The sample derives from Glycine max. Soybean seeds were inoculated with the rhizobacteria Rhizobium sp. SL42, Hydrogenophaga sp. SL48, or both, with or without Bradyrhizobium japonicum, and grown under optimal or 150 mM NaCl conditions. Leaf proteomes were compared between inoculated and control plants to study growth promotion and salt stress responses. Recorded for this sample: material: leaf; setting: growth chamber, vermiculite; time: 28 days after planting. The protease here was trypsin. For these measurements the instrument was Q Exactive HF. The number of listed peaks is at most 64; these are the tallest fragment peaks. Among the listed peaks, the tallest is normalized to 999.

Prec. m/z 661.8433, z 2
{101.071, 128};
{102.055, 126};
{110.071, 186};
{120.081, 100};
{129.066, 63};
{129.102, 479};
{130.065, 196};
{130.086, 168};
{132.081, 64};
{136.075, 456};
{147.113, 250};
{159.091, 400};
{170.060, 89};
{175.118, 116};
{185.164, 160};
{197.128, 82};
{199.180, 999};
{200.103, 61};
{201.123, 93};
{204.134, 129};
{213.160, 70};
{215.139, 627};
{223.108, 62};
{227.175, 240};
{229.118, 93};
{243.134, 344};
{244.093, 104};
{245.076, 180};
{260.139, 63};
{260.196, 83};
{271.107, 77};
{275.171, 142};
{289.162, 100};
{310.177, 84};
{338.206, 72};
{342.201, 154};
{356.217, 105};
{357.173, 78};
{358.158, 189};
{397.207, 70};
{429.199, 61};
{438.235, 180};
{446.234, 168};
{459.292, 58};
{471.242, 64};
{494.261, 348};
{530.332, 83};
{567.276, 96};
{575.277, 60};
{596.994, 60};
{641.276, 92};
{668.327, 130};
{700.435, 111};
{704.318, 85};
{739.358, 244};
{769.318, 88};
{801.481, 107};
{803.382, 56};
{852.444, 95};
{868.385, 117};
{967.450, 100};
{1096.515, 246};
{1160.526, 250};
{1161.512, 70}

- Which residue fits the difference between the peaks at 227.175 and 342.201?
  The step is 115.026; aspartate (D) has residue mass 115.027 and matches it.

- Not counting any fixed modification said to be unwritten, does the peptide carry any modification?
  No.

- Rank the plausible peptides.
  - IIDEIATEYAGK: 99%

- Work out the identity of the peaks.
  a2+ = 199.180, y1-H2O+ = 129.102, immonium Y = 136.075, y1+ = 147.113, y10+ = 1096.515, y7+ = 739.358, b2+ = 227.175, int. IDE = 358.158, y4+ = 438.235, y1-NH3+ = 130.086, b3+ = 342.201, y3+ = 275.171, y6+ = 668.327, y2+ = 204.134, immonium E = 102.055, y5+ = 567.276, y8+ = 852.444, b4+ = 471.242, int. DEIA = 429.199
Probable second peptide in the scan: EIIVVC[+57.0215]DPSYK [z=2] - b2+ = 243.134, y2+ = 310.177, b3+ = 356.217, y3+ = 397.207, y4+ = 494.261, y6+ = 769.318, y7+ = 868.385, y8+ = 967.450